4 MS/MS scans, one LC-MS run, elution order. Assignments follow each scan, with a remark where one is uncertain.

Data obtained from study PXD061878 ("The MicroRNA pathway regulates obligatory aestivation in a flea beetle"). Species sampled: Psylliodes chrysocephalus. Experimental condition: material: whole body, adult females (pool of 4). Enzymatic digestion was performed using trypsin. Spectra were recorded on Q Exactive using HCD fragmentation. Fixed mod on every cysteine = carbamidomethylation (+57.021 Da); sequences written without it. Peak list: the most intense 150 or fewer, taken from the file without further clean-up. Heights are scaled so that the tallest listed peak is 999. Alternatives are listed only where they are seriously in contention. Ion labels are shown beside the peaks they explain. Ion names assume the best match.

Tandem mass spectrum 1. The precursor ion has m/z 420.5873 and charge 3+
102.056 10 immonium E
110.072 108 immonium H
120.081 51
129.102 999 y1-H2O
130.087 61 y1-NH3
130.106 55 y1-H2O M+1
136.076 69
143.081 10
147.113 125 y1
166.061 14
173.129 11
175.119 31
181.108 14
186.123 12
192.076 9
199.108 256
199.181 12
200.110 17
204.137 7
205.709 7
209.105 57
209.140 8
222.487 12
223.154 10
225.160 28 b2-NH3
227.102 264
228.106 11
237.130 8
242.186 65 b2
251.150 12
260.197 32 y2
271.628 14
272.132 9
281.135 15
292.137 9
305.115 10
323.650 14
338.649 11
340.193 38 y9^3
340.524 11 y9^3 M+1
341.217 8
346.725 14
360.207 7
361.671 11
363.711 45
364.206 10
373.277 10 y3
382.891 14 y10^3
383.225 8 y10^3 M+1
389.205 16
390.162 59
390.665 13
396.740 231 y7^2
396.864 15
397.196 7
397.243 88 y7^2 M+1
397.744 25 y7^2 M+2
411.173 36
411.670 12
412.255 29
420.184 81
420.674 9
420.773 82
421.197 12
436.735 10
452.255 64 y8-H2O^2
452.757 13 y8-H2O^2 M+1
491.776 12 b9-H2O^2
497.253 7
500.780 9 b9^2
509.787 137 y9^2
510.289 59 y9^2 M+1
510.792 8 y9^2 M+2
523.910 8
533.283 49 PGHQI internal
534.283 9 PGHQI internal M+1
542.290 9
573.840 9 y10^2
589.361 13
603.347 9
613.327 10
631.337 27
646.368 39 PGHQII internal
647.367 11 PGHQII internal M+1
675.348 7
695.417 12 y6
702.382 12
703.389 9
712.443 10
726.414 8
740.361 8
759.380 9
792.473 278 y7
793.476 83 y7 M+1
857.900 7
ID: LKPEPGHQIIK
Certainty: 90%

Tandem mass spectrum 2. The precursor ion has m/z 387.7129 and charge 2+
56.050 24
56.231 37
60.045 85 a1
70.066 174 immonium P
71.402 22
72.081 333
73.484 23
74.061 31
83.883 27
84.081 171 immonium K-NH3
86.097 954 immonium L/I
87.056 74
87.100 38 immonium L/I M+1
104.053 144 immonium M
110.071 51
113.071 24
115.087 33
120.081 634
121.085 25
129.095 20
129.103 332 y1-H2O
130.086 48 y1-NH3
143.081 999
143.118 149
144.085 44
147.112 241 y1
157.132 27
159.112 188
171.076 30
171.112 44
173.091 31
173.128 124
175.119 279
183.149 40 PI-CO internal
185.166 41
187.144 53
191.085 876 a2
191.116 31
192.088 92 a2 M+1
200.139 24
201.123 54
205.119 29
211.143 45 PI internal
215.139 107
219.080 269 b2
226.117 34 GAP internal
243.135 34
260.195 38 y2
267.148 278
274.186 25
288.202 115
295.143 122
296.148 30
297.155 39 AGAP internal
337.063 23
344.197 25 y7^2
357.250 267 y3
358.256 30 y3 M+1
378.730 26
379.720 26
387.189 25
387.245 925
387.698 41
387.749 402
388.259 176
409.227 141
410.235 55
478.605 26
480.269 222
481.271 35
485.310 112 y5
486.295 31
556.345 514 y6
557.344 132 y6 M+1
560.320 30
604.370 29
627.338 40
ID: SMAGAPIK
Certainty: 85%

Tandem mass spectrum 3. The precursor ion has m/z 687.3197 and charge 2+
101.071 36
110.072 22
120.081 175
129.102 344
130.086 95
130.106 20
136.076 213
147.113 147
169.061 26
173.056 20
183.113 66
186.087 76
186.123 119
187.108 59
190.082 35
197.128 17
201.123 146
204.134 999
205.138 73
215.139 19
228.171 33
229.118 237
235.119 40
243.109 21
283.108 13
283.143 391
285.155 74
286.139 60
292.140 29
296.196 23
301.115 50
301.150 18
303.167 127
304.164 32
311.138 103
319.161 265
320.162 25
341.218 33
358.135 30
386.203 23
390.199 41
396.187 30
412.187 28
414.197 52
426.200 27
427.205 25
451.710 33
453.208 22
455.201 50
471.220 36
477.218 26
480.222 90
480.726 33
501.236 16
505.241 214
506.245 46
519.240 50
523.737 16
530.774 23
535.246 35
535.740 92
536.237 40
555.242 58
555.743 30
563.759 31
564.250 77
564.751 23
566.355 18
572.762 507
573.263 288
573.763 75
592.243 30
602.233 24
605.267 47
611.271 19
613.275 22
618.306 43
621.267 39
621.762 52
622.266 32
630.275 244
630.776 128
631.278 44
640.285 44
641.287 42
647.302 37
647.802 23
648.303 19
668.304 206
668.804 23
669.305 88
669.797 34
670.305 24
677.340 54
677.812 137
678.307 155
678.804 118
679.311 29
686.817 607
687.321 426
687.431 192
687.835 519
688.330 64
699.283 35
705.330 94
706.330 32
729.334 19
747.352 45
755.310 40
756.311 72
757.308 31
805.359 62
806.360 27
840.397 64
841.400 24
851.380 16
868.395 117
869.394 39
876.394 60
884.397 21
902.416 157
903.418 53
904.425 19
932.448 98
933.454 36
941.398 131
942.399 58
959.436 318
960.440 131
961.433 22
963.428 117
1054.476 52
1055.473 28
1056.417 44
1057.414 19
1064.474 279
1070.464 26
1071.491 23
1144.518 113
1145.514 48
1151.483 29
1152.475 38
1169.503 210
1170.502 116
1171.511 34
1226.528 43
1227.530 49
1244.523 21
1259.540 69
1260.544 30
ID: unidentified

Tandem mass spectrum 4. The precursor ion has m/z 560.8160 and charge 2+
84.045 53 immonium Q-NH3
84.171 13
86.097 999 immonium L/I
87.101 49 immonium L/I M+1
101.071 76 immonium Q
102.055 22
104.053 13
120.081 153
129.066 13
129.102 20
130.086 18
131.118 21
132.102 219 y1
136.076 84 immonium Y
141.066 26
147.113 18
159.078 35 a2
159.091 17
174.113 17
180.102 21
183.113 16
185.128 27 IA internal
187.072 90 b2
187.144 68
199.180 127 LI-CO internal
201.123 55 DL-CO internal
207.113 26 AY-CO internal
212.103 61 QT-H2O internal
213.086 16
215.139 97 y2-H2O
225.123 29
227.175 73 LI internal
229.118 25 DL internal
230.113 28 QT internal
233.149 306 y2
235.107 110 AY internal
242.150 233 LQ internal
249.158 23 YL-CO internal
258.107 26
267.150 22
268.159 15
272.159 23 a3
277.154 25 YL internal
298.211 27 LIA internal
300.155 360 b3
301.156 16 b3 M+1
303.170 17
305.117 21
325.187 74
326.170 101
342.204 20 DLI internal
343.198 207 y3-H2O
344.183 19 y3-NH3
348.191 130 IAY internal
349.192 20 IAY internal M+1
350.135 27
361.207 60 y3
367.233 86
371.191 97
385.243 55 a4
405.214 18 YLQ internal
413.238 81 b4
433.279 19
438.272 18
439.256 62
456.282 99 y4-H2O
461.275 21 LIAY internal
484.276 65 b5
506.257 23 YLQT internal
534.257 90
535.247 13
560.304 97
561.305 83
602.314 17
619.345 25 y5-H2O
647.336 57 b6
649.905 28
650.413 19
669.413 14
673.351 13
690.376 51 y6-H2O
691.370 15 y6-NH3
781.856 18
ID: ADLIAYLQTI
Certainty: 98%